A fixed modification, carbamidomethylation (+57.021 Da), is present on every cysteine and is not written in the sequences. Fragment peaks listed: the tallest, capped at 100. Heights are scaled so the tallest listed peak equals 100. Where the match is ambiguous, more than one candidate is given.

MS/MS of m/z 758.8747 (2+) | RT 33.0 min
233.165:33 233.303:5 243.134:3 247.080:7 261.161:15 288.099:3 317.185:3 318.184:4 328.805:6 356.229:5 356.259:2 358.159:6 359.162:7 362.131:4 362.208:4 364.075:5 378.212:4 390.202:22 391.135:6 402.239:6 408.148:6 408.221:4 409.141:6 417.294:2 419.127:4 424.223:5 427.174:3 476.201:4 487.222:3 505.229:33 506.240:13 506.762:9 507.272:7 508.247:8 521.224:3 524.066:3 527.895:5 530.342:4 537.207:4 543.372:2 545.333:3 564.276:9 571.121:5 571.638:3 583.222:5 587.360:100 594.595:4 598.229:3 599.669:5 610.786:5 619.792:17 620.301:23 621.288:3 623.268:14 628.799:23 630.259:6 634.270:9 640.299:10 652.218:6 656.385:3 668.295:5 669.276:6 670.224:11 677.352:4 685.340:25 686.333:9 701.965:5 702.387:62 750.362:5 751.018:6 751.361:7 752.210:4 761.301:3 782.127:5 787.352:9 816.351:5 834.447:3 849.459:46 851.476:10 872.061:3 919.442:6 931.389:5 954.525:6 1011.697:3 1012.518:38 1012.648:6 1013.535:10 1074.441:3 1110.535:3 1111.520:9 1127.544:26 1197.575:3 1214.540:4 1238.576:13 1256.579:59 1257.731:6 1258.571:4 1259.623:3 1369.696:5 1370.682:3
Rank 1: FLEDYFDGNLKR - 99%
Molecular formula: C70H101N17O21; Calculated mass: 1515.7358 Da; Matched intensity: 59%; Bonds covered: 9 of 11; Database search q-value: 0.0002; Neutral mass: 1515.735 Da; Residues whose order the peaks leave open: N9-L10, K11-R12
What each peak is: 233.165 a2 | 243.134 int LE | 261.161 b2 | 356.229 int NLK | 358.159 int LED | 362.208 a3 | 390.202 b3 | 487.222 b4-H2O | 505.229 b4 | 506.762 y8^2 | 521.224 int LEDY | 530.342 y4 | 564.276 y9^2 | 587.360 y5 | 619.792 y10-H2O^2 | 628.799 y10^2 | 640.299 a5 | 668.295 b5 | 685.340 y11^2 | 702.387 y6 | 750.362 precursor-NH3^2 | 849.459 y7 | 1012.518 y8 | 1110.535 y9-NH3 | 1127.544 y9 | 1214.540 b10 | 1238.576 y10-H2O | 1256.579 y10

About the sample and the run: Sample source (organism): Ovis aries. Digestion was done with trypsin. The experiment used timsTOF Pro as its mass spectrometer.